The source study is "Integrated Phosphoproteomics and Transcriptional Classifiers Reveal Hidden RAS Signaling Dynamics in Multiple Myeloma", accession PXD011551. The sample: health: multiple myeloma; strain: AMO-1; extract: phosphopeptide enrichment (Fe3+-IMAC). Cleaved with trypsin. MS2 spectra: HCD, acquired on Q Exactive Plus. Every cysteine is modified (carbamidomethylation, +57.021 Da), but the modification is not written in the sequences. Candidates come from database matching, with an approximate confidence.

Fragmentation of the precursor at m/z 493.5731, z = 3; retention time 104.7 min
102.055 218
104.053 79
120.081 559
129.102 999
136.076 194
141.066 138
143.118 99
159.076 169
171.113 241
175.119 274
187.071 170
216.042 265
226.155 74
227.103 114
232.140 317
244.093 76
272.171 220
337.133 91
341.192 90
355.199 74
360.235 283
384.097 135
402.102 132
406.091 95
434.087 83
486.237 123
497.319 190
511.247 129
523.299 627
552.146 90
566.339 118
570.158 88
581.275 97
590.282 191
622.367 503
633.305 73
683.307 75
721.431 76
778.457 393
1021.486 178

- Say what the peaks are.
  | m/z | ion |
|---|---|
| 523.299 | y4+ |
| 622.367 | y5+ |
| 778.457 | y7+ |
| 232.140 | y2+ |
| 360.235 | y3+ |
| 175.119 | y1+ |
| 216.042 | imm Y(ph) |
| 171.113 | b2+ |
| 102.055 | imm E |
| 136.076 | imm Y |
| 590.282 | y10++ |
| 1021.486 | y8+ |
| 187.071 | int. GE |
| 159.076 | int. GT |
| 141.066 | int. GT-H2O |
| 511.247 | y8++ |
| 143.118 | a2+ |
| 581.275 | y10-H2O++ |
| 721.431 | y6+ |
| 244.093 | int. GEG |
| 683.307 | y12++ |

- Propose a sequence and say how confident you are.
  IGEGTY[+79.9663]GVVYKGR 99%